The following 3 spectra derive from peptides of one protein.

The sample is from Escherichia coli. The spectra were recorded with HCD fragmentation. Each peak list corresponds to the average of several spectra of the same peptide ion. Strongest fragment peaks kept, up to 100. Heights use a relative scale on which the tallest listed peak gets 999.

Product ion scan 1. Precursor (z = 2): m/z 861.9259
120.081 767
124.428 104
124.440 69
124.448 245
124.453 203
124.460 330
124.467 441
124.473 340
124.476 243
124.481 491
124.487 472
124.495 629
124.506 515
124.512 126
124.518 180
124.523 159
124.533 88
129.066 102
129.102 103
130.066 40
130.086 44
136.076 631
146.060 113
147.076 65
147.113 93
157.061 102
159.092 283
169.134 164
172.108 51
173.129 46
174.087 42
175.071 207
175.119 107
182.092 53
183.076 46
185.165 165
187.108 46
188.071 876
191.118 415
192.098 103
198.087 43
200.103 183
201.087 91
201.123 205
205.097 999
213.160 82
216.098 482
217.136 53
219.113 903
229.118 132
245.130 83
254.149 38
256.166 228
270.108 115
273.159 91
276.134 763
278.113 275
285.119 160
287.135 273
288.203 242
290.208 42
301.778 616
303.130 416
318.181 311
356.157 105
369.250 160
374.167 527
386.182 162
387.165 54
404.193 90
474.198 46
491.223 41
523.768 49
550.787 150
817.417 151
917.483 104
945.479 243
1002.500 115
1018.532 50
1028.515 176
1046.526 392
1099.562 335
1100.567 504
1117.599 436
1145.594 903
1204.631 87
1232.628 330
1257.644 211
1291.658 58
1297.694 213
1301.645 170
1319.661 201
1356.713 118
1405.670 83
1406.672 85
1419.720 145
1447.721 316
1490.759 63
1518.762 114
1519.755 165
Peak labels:
  205.097 y1 +W
  276.134 y2 +A
  404.193 y3 +Q
  491.223 y4 +S
  1405.670 y12
  219.113 b2 +FA
  318.181 b3 +V
  817.417 b7
  945.479 b8 +Q
  1046.526 b9 +T
  523.768 b9^2
  1145.594 b10 +V
  1232.628 b11 +S
  1319.661 b12 +S
  1447.721 b13 +Q
  1518.762 b14 +A
  386.182 y3-H2O
  387.165 y3-NH3
  474.198 y4-NH3
  1028.515 b9-H2O
  1301.645 b12-H2O
  191.118 a2
  917.483 a8
  1018.532 a9
  1117.599 a10
  1204.631 a11
  1291.658 a12
  1419.720 a13
  1490.759 a14
  285.119 internal SSQ-H2O
  287.135 internal SQA
  303.130 internal SSQ
  374.167 internal SSQA
  120.081 immonium F
  159.092 immonium W
  1406.672 y12 isotope
  1519.755 b14 isotope
Likeliest peptide: FAVLDRDQTVSSQAW
Match probability: 0.99

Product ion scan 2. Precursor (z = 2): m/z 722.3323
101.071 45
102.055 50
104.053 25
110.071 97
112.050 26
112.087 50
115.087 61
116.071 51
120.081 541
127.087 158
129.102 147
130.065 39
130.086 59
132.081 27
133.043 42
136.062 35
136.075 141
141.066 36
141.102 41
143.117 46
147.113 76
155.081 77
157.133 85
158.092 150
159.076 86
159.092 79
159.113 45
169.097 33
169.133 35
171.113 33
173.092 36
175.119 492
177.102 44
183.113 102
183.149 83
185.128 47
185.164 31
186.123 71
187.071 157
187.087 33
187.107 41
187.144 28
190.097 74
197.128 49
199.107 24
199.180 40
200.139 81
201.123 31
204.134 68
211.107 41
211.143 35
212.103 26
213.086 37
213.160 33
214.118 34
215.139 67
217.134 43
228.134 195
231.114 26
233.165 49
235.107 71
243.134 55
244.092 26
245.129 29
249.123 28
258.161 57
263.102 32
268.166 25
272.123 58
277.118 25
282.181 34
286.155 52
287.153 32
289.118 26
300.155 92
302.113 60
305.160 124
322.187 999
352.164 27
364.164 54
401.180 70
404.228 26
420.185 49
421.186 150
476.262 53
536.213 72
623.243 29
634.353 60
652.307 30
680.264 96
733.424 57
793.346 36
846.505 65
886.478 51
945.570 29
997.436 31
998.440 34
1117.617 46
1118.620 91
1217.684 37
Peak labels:
  147.113 y1 +K
  204.134 y2 +G
  364.164 y3 +C[Carbamidomethyl]
  421.186 y4 +G
  536.213 y5 +N[Deamidated]
  623.243 y6 +S
  680.264 y7 +G
  793.346 y8 +L
  997.436 y10 +GF
  187.071 b2 +GE
  300.155 b3 +I
  129.102 y1-H2O
  130.086 y1-NH3
  186.123 y2-H2O
  187.107 y2-NH3
  159.076 a2
  352.164 internal FGF
  102.055 immonium E
  120.081 immonium F
  133.043 immonium C(cam)
  998.440 y10 isotope
Likeliest peptide: GEIFGFLGSN[Deamidated]GC[Carbamidomethyl]GK
Match probability: 0.99

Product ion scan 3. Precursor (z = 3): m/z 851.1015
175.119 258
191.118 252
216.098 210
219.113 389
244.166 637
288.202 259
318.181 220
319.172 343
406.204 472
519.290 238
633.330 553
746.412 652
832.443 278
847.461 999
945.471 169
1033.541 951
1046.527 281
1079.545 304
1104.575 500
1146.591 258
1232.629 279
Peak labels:
  175.119 y1 +R
  319.172 y3 +GS
  406.204 y4 +S
  519.290 y5 +L
  633.330 y6 +N
  746.412 y7 +L
  847.461 y8 +T
  1033.541 y9 +W
  1104.575 y10 +A
  219.113 b2 +FA
  318.181 b3 +V
  945.471 b8
  1046.527 b9 +T
  1232.629 b11 +VS
  191.118 a2
  216.098 internal SQ
Likeliest peptide: FAVLDRDQTVSSQAWTLNLSGSR
Match probability: 0.99

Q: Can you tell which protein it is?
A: Ribosome-associated ATPase (rbbA, P37624).

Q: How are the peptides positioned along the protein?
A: GEIFGFLGSNGCGK (302-315), FAVLDRDQTVSSQAW (588-602), FAVLDRDQTVSSQAWTLNLSGSR (588-610).

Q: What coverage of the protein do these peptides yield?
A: 4% of the protein: 37 of 911 residues.